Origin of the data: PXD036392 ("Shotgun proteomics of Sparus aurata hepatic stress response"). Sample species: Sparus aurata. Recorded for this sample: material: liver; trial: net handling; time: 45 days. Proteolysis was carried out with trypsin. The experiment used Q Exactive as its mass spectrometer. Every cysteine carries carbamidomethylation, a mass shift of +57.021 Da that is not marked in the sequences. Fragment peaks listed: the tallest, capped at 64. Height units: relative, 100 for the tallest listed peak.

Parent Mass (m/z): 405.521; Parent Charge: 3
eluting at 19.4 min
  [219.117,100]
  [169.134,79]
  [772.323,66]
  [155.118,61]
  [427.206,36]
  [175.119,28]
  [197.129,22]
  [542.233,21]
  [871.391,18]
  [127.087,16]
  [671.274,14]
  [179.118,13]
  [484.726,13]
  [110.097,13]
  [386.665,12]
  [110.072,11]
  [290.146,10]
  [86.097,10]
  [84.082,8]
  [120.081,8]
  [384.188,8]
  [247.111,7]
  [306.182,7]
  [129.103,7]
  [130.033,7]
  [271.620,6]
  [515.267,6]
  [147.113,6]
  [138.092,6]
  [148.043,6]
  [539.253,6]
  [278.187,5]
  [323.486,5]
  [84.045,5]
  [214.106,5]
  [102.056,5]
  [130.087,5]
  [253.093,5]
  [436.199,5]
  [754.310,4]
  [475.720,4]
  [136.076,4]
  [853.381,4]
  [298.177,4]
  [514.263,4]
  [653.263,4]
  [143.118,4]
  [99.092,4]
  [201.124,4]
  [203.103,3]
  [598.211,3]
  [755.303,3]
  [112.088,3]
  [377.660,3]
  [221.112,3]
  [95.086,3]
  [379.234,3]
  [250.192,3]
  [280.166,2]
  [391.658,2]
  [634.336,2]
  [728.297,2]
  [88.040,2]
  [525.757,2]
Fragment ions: 219.117 = a2, 169.134 = internal VP-CO, 772.323 = y6, 427.206 = y3, 175.119 = y1, 197.129 = internal VP, 542.233 = y4, 871.391 = y7, 671.274 = y5, 484.726 = y8^2, 386.665 = y6^2, 110.072 = Imm-H, 290.146 = y2, 384.188 = precursor-CH4SO^3, 247.111 = b2, 271.620 = y4^2, 323.486 = y8^3, 84.045 = Imm-E-H2O, 214.106 = y3^2, 102.056 = Imm-E, 253.093 = internal DH, 436.199 = y7^2, 754.310 = y6-H2O, 475.720 = y8-H2O^2, 853.381 = y7-H2O, 298.177 = internal PVT, 653.263 = y5-H2O, 201.124 = internal VT, 755.303 = y6-NH3, 112.088 = Imm-R-NH3, 377.660 = y6-H2O^2, 379.234 = b4-CH4SO, 280.166 = b3-CH4SO, 88.040 = Imm-D
Top candidate: M[Oxidation]VPVTEDHDR
Confidence in the match: confident, 99%
Backbone bonds with an ion: 8 of 9; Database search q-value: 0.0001; Source protein: Biliverdin reductase B (BLVRB, A0A671VDX8); Position in protein: 126-135; Species: Sparus aurata; Observed mass: 1213.541 Da